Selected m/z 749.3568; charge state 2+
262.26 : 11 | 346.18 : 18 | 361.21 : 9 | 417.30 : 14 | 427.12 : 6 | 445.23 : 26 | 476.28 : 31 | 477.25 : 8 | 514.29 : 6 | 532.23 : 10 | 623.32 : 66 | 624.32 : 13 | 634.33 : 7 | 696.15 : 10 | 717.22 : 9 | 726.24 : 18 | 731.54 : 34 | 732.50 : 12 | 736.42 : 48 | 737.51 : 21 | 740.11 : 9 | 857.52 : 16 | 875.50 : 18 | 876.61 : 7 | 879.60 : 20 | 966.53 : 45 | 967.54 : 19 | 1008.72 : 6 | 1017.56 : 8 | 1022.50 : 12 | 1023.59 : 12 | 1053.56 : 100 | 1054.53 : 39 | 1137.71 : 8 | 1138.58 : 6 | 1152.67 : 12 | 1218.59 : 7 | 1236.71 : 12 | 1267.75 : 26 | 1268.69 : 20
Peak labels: 1053.56 is y9; 623.32 is y5; 736.42 is y6; 966.53 is y8; 1054.53 is y9 isotope; 476.28 is y4; 1267.75 is y11; 445.23 is b4; 737.51 is y6 isotope; 1268.69 is y11 isotope; 879.60 is y7; 967.54 is y8 isotope; 346.18 is b3; 875.50 is b8; 857.52 is b8-18; 417.30 is a4; 624.32 is y5 isotope; 1236.71 is b11; 1152.67 is y10; 1022.50 is b9; 262.26 is y2; 532.23 is b5; 361.21 is y3; 1137.71 is b10; 477.25 is y4 isotope; 634.33 is y11^2; 1218.59 is b11-18; 876.61 is b8 isotope; 514.29 is b5-18; 1138.58 is b10 isotope; 427.12 is b4-18
Call: TEDVSSE(+14.02)IFDVSR (0.90)
PTMs: methylation on E7; Chemical formula: C63H100N16O26; Calculated mass: 1496.6995 Da; Mass error: -0.3 ppm; Intensity explained: 85%; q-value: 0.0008; Protein's organism: Homo sapiens; Observed mass: 1496.699 Da; Order not fixed by the main ion series: T1-E2, S12-R13

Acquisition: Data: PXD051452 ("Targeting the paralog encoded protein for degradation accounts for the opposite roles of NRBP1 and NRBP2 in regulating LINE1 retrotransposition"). The biological source of the sample is Homo sapiens. Conditions of this sample: strain: MCF-7; material: cells; extract: immunoprecipitate, in-gel trypsin digest. The proteins underwent trypsin digestion. Fragment m/z values are accurate only to about 0.5.